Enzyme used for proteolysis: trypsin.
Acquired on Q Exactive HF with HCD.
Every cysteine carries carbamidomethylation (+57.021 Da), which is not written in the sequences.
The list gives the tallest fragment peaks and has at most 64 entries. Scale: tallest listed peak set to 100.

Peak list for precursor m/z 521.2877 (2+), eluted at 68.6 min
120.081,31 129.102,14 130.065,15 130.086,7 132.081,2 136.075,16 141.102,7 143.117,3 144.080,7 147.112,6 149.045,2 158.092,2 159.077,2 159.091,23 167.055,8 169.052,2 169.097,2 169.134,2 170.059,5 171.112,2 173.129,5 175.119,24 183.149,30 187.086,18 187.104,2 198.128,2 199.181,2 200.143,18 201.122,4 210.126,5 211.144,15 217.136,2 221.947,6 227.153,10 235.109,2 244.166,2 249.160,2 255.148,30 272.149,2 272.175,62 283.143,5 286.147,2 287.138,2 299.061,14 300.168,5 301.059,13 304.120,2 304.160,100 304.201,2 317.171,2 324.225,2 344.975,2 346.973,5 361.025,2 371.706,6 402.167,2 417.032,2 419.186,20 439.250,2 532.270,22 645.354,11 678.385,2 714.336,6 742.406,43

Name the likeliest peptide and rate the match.
WIPLIN(+0.98)ER (0.99)

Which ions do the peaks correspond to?
158.092 [y1-NH3], 159.091 [Imm-W], 175.119 [y1], 183.149 [internal IP-CO], 211.144 [internal IP], 272.175 [a2], 286.147 [y2-H2O], 300.168 [b2], 304.160 [y2], 324.225 [internal IPL], 371.706 [y6^2+], 419.186 [y3], 439.250 [internal PLIN(+0.98)], 532.270 [y4], 645.354 [y5], 742.406 [y6]

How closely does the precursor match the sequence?
From the calculated m/z, 521.2900, an error of -4.4 ppm follows.

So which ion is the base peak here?
The peak at m/z 304.160 is assigned to y2, which represents the last 2 residues (ER), charge 1+.

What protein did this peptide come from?
Mitochondrial Rho GTPase 1 (Rhot1, Q8BG51), residues 110 to 117.

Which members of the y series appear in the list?
y1, y2, y3, y4, y5 and y6.